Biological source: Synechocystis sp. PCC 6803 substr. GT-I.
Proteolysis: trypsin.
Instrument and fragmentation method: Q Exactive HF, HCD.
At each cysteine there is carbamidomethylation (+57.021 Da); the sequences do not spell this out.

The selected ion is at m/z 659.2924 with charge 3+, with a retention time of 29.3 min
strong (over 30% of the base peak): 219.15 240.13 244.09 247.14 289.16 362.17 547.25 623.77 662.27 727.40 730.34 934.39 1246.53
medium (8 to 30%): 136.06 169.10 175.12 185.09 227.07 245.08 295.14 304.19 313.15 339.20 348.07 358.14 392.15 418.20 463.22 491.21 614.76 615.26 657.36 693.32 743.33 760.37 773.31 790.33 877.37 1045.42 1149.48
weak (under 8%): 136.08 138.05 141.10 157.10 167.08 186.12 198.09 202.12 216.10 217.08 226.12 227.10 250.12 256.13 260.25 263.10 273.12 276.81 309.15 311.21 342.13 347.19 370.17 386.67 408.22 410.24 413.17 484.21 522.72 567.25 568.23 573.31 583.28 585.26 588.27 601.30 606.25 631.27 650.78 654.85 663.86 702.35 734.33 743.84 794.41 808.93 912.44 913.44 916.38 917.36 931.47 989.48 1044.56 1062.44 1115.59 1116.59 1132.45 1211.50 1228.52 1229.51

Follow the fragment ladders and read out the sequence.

Precursor (3+) at m/z 659.2924: neutral mass 1974.855 Da.

y series read C-terminus first; origin at water plus a proton (19.018):
y1 175.12: +156.10 = R
y? 289.16: +114.04 = tentatively N, or G + G
y? 418.20: +129.04 = E
y? 547.25: +129.05 = E
y? 662.27: +115.02 = tentatively D
y? 790.33: +128.06 = Q
y? 877.37: +87.04 = S
y? 934.39: +57.02 = G
y? 1062.44: +128.05 = Q
y? 1149.48: +87.04 = S
y? 1246.53: +97.05 = P
The last y ion falls 729.33 short of MH+, which corresponds to a gap that this step does not resolve

The b ions, taken from the N-terminus, build up from a proton (1.007):
b2 247.14: +246.13 = a gap that could be F + V
b3 362.17: +115.03 = D
b4 491.21: +129.04 = E
b5 588.27: +97.06 = P
b7 730.34: +142.07 = tentatively A + A

Sequence with mass gaps: [246.13]DEP[142.07]PSQGSQ[115.02]EE[114.04]R.

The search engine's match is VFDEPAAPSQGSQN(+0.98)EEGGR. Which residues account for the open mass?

VF weighs 246.137, for the gap of 246.13.
AA weighs 142.074, for the gap of 142.07.
N(+0.98) weighs 115.027, for the gap of 115.02.
GG weighs 114.043, for the gap of 114.04.
Peptide mass: 1974.856 Da (calculated).

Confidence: near certain, 99%
Fragment assignments: PA-CO internal (141.10), PS-CO internal (157.10), PS-H2O internal (167.08), PA internal (169.10), y1 (175.12), PS internal (185.09), SQ-H2O internal (198.09), SQ internal (216.10), DE-CO internal (217.08), a2 (219.15), DE-H2O internal (227.07), EP internal (227.10), PAA internal (240.13), QN(+0.98) internal (244.09), DE internal (245.08), b2 (247.14), APS internal (256.13), FD internal (263.10), SQG internal (273.12), y3 (289.16), PSQ-H2O internal (295.14), PSQ internal (313.15), DEP internal (342.13), b3 (362.17), PSQG internal (370.17), y7-H2O++ (386.67), FDE internal (392.15), DEPA internal (413.17), y4 (418.20), a4 (463.22), b4 (491.21), y10-H2O++ (522.72), y5 (547.25), PSQGSQ internal (585.26), b5 (588.27), y12-H2O++ (614.76), y12-NH3++ (615.26), y12++ (623.77), y6 (662.27), a7 (702.35), b7 (730.34), y15-H2O++ (734.33), y15++ (743.33), y7-NH3 (773.31), y7 (790.33), y8 (877.37), y9-H2O (916.38), y9-NH3 (917.36), y9 (934.39), y10-NH3 (1045.42), y10 (1062.44), y11-NH3 (1132.45), y11 (1149.48), y12-H2O (1228.52), y12-NH3 (1229.51), y12 (1246.53)